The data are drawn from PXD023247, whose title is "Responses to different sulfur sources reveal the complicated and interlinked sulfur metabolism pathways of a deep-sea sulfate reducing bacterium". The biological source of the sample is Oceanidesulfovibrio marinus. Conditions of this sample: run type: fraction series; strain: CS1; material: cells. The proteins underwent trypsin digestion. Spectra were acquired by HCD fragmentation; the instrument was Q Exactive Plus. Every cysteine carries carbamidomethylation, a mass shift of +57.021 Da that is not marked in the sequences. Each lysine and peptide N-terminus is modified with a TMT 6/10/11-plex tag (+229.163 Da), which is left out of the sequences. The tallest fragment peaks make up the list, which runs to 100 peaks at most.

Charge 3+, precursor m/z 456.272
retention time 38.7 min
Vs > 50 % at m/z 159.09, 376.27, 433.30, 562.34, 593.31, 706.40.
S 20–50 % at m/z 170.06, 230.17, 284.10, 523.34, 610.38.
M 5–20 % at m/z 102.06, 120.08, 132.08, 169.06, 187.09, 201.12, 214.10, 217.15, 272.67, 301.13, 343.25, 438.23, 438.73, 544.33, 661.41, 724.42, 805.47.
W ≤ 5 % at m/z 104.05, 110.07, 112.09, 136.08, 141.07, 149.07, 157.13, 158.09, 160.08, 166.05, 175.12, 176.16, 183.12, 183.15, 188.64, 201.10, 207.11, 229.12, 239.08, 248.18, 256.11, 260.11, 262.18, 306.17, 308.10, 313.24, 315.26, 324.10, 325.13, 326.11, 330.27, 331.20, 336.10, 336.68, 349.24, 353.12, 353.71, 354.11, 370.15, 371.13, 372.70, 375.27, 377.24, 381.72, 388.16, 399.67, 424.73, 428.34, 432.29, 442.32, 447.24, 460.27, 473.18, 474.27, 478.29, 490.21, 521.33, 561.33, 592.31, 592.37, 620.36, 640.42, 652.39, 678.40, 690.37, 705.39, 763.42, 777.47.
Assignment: FTDIVEGK
Posterior probability: 99%
Molecular formula: C57[13C]8H105N11[15N]2O18
Explained intensity: 54%
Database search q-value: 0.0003
Organism: Oceanidesulfovibrio marinus
Residues the ladder does not order: none
Annotation:
y1: 376.27
y1++: 188.64
y2: 433.30
y2++: 217.15
y3: 562.34
y4: 661.41
b1: 377.24
b2: 478.29
b3: 593.31
b4: 706.40
b5: 805.47
y3-H2O: 544.33
y3-H2O++: 272.67
b2-H2O: 460.27
a1: 349.24
a4: 678.40
a5: 777.47
DI-CO internal: 201.12
DI internal: 229.12
E immonium: 102.06
F immonium: 120.08
cleaved tag: 230.17